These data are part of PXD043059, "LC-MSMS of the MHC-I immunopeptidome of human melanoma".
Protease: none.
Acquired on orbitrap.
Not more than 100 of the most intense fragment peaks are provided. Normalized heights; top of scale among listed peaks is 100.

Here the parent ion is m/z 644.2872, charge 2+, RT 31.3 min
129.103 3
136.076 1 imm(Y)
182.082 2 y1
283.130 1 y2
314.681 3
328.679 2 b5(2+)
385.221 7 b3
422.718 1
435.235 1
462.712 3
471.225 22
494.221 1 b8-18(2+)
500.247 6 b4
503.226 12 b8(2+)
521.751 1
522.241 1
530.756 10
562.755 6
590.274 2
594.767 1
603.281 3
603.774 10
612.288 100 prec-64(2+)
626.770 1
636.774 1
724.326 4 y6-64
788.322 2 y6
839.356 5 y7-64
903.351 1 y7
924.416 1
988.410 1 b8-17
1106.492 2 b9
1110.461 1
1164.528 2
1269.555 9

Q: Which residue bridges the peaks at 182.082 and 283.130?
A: Observed difference: 101.048. Matching residue: threonine (T). Residue mass: 101.048.

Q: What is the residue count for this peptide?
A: The peptide has 10 residues.

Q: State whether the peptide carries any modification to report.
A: Yes, modified as follows: oxidation on M6.

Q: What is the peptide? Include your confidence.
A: {"RLDDRM(ox)SDTY": "confident"}